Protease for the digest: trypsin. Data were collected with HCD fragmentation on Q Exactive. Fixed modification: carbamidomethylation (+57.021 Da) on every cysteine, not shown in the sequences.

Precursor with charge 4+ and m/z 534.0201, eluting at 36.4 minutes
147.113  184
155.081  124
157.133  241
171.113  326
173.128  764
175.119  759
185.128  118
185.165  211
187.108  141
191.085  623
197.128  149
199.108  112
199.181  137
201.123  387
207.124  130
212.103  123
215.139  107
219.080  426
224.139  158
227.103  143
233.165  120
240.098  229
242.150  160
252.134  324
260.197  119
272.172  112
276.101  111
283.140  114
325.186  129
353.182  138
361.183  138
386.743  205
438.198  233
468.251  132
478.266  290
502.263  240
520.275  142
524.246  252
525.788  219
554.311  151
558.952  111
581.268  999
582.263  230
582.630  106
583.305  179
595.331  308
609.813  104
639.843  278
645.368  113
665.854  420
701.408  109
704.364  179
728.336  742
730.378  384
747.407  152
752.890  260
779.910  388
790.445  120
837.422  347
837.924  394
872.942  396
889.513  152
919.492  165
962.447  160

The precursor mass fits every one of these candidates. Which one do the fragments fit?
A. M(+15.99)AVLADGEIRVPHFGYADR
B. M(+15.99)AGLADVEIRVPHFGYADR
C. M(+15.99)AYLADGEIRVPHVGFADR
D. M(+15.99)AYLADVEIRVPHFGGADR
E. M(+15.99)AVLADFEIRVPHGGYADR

B: M(+15.99)AGLADVEIRVPHFGYADR.

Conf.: 0.99
Fragment matches: b(2)-CH4SO (155.081), internal LA-CO (157.133), internal GL (171.113), y(1) (175.119), internal LA (185.128), a(2) (191.085), internal VP (197.128), b(3)-CH4SO (212.103), b(2) (219.080), internal AGL (242.150), b(3) (276.101), b(4)-CH4SO (325.186), y(3) (361.183), y(13)^3 (520.275), y(4) (524.246), y(5) (581.268), y(11)^2 (665.854), y(6) (728.336), y(12)^2 (730.378), y(13)^2 (779.910), y(14)^2 (837.422), y(14)^2 iso1 (837.924), y(15)^2 (872.942), y(8) (962.447)